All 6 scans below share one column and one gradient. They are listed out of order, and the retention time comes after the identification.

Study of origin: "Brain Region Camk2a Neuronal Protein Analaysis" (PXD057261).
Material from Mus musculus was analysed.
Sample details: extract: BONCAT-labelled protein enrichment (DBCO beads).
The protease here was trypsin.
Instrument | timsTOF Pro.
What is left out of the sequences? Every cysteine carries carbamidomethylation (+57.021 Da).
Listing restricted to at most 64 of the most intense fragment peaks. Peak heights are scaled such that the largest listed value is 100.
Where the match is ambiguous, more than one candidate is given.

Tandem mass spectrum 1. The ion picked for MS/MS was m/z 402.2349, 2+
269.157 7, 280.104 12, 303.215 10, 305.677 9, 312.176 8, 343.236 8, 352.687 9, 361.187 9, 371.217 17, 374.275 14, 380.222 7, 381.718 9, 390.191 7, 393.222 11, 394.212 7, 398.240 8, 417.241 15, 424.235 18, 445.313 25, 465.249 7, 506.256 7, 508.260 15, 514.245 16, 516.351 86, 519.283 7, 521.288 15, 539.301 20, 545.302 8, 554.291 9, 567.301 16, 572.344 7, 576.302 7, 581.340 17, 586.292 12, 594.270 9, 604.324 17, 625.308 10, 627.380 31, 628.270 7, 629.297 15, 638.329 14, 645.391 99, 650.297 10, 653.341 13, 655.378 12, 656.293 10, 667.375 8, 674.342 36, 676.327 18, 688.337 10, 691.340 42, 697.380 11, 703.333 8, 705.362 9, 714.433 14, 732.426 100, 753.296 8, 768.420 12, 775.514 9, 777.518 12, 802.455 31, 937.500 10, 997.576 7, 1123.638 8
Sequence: ASEAAVKK - 99%
Annotated peaks:
ion	m/z
y7	732.426
y6	645.391
y5	516.351
y6-H2O	627.380
y4	445.313
y3	374.275
Recorded at 2.8 min

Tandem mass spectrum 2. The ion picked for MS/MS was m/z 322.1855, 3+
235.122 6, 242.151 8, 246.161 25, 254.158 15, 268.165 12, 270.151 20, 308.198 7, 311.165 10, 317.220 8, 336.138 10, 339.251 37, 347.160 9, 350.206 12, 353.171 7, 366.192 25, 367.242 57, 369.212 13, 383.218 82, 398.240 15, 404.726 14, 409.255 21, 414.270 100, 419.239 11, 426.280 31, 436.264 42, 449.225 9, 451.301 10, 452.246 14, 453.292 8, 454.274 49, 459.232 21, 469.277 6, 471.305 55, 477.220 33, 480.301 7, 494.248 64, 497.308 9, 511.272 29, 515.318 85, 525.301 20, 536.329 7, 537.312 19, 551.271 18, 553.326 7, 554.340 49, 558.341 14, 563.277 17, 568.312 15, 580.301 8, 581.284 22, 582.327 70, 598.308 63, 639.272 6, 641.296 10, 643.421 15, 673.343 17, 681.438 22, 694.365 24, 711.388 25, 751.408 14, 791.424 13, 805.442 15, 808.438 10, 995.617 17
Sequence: RPLSQHAR - 99%
Annotated peaks:
ion	m/z
y3	383.218
b5	582.327
y4-NH3	494.248
y5	598.308
b3	367.242
a5	554.340
b4	454.274
b4-H2O	436.264
a3	339.251
a4	426.280
y4	511.272
y6	711.388
y3-NH3	366.192
y6-NH3	694.365
y5-NH3	581.284
y7³⁺	270.151
b2	254.158
y7²⁺	404.726
y7-NH3	791.424
y7	808.438
y5-H2O	580.301
Recorded at 4.4 min

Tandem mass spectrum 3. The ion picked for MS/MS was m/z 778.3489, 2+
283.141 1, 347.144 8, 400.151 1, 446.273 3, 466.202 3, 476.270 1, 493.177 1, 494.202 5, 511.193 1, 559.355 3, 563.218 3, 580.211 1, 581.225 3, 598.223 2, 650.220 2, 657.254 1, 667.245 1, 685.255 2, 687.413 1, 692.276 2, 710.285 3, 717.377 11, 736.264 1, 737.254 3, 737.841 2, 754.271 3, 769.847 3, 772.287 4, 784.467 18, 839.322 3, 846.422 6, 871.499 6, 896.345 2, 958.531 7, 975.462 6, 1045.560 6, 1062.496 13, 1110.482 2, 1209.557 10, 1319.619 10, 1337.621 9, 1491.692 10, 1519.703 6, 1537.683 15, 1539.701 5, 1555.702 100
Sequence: M[Oxidation]AQFSEEGPSELSK - 99%
Annotated peaks:
ion	m/z
p	1555.702
y10	1062.496
y7	717.377
y12-H2O	1319.619
y11	1209.557
y12	1337.621
y8	846.422
y9	975.462
b4	494.202
b7	839.322
p-NH3²⁺	769.847
b6	710.285
b6-H2O	692.276
b8	896.345
b3-CH4SO	283.141
y4	476.270
Recorded at 12.5 min

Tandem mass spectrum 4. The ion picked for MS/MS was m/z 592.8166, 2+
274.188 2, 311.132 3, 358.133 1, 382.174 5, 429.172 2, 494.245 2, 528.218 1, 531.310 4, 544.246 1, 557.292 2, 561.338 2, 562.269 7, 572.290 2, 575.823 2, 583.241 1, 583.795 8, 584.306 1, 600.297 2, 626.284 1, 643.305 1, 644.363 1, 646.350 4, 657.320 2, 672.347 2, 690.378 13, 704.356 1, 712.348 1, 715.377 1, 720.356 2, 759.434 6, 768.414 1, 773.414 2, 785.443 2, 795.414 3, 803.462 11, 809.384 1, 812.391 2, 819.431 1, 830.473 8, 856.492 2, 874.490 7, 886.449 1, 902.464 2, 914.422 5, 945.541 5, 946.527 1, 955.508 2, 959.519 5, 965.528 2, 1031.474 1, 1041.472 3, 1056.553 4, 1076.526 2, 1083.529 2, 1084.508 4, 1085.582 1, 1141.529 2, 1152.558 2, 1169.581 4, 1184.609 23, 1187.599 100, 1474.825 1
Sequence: [Gln->pyro-Glu]-QQAALENATKK - 99%
Annotated peaks:
ion	m/z
y6	690.378
y7	803.462
y8	874.490
b4	382.174
y9	945.541
y10-NH3	1056.553
b3	311.132
y7-H2O	785.443
y5	561.338
y8-H2O	856.492
p-NH3²⁺	584.306
b8	809.384
Recorded at 9.6 min

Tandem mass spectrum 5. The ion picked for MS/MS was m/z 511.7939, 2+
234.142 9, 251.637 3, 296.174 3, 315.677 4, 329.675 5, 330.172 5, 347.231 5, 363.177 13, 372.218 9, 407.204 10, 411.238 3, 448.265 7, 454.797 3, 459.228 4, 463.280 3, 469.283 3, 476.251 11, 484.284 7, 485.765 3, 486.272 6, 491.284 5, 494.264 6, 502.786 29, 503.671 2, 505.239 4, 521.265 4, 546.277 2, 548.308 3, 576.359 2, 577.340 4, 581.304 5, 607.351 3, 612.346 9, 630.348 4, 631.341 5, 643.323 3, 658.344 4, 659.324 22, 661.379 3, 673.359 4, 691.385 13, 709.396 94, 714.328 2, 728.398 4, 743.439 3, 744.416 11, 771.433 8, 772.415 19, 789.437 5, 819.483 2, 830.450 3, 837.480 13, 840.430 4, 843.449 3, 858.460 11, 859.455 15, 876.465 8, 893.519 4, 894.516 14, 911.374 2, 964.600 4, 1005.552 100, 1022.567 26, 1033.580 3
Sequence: QGKPQHLSK - 99%
Annotated peaks:
ion	m/z
y6	709.396
p-H2O²⁺	502.786
p	1022.567
b6-NH3	659.324
b7-NH3	772.415
b8-NH3	859.455
y8	894.516
y6-H2O	691.385
int PQH	363.177
y7	837.480
b8-H2O	858.460
y5	612.346
y2	234.142
b8	876.465
b7-H2O	771.433
y4	484.284
b6-H2O²⁺	329.675
y3	347.231
b6-NH3²⁺	330.172
b7	789.437
b6-H2O	658.344
b4	411.238
b3-H2O	296.174
y7-H2O	819.483
Recorded at 4.2 min

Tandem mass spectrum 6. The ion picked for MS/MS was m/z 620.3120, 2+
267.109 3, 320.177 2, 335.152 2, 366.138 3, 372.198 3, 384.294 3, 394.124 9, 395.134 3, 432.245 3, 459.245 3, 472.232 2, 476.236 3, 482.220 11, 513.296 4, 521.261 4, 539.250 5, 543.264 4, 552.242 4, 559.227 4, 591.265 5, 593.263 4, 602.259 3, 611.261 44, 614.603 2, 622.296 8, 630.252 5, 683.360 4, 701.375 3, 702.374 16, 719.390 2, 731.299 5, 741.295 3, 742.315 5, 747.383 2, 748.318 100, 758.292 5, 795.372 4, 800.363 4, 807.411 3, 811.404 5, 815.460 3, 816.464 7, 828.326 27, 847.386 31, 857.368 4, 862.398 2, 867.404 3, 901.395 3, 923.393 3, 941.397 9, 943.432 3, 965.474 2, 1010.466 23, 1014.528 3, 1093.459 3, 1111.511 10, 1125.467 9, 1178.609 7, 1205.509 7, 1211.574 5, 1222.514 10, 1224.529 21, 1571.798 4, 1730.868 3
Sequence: KGLISSDGFCR - 99%
Annotated peaks:
ion	m/z
y7	828.326
y3	482.220
y10	1111.511
y8	941.397
y4	539.250
b7-H2O	683.360
b7	701.375
y8-H2O	923.393
y6	741.295
y2	335.152
Probably co-isolated: DDYVHEFCR (2+, m/z 620.76): b3 394.124, y4 611.261, b5 630.252, y5 748.318, y6 847.386, y8 1125.467
Recorded at 12.9 min